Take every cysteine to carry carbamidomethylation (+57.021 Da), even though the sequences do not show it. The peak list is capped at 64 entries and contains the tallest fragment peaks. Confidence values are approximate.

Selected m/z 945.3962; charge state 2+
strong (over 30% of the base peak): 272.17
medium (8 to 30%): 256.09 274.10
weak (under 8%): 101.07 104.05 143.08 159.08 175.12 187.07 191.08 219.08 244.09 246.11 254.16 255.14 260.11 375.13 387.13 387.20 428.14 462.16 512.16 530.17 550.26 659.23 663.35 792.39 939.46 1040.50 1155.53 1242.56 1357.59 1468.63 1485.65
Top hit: DASMQDSDTFEIYDPR
ID confidence: 0.99
Mods: none | Formula: C79H116N20O32S | Calculated mass: 1888.7785 Da | Mass error: -0.4 ppm | Residues whose order the peaks leave open: D1-A2
Peak labels:
175.12 → y1
272.17 → y2
387.20 → y3
550.26 → y4
663.35 → y5
792.39 → y6
939.46 → y7
1040.50 → y8
1155.53 → y9
1242.56 → y10
1357.59 → y11
1485.65 → y12
187.07 → b2
274.10 → b3
254.16 → y2-H2O
255.14 → y2-NH3
1468.63 → y12-NH3
256.09 → b3-H2O
387.13 → b4-H2O
159.08 → a2
246.11 → a3
191.08 → SM-CO internal
219.08 → SM internal
244.09 → QD internal
260.11 → MQ internal
375.13 → MQD internal
462.16 → SMQD internal
101.07 → immonium Q
104.05 → immonium M

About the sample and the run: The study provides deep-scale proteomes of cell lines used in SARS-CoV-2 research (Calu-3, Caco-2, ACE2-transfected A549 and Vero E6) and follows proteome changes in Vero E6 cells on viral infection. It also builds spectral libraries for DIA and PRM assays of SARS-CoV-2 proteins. The protease used was trypsin. Data were collected on Orbitrap Fusion Lumos.